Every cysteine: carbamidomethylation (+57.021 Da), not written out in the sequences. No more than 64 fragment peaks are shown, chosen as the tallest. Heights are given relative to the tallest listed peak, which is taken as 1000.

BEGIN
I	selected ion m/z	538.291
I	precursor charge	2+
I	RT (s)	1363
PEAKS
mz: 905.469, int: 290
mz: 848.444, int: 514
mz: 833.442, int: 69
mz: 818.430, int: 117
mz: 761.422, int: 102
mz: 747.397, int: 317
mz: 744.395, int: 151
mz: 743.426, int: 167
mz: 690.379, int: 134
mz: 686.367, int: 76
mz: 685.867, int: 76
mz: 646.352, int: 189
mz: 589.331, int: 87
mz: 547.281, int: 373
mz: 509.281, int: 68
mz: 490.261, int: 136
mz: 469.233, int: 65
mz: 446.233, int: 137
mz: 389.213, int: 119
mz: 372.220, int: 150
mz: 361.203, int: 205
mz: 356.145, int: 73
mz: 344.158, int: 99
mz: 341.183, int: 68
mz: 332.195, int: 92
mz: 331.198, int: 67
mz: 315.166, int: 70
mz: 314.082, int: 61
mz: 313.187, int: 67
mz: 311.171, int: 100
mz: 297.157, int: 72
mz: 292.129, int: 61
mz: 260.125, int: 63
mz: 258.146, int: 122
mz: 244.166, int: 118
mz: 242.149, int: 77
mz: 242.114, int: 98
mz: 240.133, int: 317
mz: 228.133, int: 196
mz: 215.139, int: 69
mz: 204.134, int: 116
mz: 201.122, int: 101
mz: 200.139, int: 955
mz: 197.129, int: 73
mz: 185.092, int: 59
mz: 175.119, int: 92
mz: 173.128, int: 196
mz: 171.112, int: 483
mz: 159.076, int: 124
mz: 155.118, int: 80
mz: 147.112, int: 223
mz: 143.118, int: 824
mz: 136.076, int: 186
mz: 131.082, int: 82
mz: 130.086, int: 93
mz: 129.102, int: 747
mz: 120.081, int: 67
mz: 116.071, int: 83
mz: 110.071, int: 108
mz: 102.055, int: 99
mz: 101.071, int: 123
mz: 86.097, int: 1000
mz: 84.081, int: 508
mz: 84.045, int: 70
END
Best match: unknown
Neutral mass: 1074.567 Da

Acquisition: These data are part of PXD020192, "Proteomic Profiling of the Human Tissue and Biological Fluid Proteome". The biological material was derived from Homo sapiens. Sample details: material: frontal cortex; clinical group: normal. Proteolysis was carried out with trypsin. Instrument: Q Exactive HF, HCD.